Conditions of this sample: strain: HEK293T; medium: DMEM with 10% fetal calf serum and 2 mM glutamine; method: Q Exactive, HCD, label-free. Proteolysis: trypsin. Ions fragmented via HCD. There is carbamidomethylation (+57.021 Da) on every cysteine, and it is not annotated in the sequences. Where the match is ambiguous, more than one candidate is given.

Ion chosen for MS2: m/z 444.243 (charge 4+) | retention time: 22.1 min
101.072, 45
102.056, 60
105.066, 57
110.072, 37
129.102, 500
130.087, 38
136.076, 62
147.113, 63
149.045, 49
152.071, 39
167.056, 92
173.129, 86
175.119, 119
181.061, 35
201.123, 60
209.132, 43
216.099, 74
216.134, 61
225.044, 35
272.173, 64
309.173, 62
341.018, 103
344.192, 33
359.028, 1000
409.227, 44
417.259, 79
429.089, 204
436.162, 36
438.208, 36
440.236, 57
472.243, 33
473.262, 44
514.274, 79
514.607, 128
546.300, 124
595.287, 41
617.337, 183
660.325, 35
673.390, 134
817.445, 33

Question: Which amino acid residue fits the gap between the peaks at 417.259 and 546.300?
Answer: gap=129.041; residue=glutamate (E); residue mass=129.043

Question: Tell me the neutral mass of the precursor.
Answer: (m/z − 1.00728) × 4 = 1772.943 Da.

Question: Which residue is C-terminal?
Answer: The residue is arginine (R).

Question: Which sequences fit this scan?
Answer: {"SKQLKDEGASLAENKR": 0.99}

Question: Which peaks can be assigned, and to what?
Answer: [(175.119, "y1"), (417.259, "y3"), (209.132, "y3++"), (546.300, "y4"), (617.337, "y5"), (309.173, "y5++"), (817.445, "y7"), (409.227, "y7++"), (473.262, "y9++"), (595.287, "y11++"), (216.134, "b2"), (344.192, "b3"), (216.099, "int. GAS"), (101.072, "imm(Q)"), (102.056, "imm(E)")]

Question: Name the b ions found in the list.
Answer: b2 and b3.

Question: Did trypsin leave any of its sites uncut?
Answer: 3 skipped, after K2, K5 and K15.

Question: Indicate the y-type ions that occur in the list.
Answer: y1, y3, y4, y5, y7, y9 and y11.